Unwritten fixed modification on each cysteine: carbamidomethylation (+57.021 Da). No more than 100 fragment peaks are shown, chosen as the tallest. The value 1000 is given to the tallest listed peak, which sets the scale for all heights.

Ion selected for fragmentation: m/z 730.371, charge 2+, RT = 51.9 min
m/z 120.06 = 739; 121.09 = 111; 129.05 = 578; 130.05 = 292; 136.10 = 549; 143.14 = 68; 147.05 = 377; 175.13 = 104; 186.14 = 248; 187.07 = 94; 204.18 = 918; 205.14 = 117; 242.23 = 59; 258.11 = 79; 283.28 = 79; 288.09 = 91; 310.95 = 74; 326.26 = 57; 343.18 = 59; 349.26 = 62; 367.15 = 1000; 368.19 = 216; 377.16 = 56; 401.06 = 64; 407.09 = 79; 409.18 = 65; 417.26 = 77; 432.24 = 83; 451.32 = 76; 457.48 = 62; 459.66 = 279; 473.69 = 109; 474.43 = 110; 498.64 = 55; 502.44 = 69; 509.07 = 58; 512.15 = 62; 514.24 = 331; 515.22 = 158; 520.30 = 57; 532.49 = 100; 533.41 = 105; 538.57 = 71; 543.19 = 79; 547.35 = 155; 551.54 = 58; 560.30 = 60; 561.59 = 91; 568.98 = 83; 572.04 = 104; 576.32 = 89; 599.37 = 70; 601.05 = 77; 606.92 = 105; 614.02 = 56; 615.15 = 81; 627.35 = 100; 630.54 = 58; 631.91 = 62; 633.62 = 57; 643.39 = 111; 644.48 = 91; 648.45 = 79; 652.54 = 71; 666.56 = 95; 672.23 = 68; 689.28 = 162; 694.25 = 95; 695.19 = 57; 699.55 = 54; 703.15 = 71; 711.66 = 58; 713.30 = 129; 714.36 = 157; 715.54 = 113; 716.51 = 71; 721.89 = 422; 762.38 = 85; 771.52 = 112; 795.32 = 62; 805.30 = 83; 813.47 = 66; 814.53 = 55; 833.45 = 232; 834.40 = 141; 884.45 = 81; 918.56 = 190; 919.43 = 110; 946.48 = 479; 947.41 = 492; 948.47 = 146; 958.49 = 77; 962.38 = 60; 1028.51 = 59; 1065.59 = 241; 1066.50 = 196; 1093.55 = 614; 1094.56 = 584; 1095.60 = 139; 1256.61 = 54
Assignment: AGFRAGESGLFYGK (99%)
Mods: none
Calculated monoisotopic mass: 1458.7256 Da
Explained intensity: 49%
Backbone bonds with an ion: 9 of 13
Observed mass: 1458.727 Da
Interpreted peaks:
120.06 imm F
129.05 b2
136.10 imm Y
147.05 y1
186.14 y2-18
204.18 y2
258.11 b3-18
349.26 y3-18
367.15 y3
368.19 y3+i
432.24 b4
473.69 b10(2+)
514.24 y4
543.19 b6-17
547.35 b11(2+)
560.30 b6
627.35 y5
666.56 y12(2+)
672.23 b7-17
689.28 b7
771.52 y7
833.45 b9
834.40 b9+i
946.48 b10
1028.51 y10
1093.55 b11
1256.61 b12

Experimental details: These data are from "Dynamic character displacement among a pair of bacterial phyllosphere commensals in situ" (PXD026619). Organisms in this study: Rhizobium sp. Leaf68 and Sphingomonas sp. Leaf257. Digested with trypsin. Note that the data were acquired on Orbitrap Fusion with HCD fragmentation. Expect fragment mass errors of up to 0.5 m/z.